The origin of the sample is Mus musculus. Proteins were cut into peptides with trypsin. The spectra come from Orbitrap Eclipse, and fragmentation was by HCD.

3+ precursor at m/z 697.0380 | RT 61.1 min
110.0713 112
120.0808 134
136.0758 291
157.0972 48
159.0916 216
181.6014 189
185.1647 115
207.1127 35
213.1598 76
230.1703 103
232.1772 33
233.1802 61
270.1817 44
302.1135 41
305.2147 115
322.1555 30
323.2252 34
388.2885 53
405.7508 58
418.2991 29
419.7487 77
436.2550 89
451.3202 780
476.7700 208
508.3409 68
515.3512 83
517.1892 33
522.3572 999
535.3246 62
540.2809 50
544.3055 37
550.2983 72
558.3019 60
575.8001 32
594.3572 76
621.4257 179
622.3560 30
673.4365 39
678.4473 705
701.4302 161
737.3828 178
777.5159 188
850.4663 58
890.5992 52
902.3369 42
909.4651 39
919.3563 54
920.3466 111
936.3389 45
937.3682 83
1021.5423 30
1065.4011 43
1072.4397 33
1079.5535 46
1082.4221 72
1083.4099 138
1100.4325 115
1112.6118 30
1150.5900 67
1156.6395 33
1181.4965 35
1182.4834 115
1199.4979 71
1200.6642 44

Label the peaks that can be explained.
y1	451.3202
y2	522.3572
y3	621.4257
y4	678.4473
y5	777.5159
y6	890.5992
b8	937.3682
b9	1100.4325
b10	1199.4979
b8-H2O	919.3563
b8-NH3	920.3466
b9-H2O	1082.4221
b9-NH3	1083.4099
b10-H2O	1181.4965
b10-NH3	1182.4834
a2	207.1127
a9	1072.4397
int. VG	157.0972
int. VL-CO	185.1647
int. VL	213.1598
int. LVG	270.1817
int. DW	302.1135
immonium F	120.0808
immonium Y	136.0758
immonium W	159.0916
cleaved tag	305.2147

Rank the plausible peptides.
1. FSNTGEDWYVLVGVAK(tmtpro) - 0.99

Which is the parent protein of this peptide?
Splicing factor 3B subunit 3 (Sf3b3, Q921M3), residues 896 to 911.

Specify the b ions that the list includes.
b8, b9 and b10.

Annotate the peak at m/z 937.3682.
For m/z 937.3682, the assignment is b8: the first 8 residues (FSNTGEDW), charge 1+.

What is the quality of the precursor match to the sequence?
The calculated m/z is 697.0357, so the error is +3.3 ppm.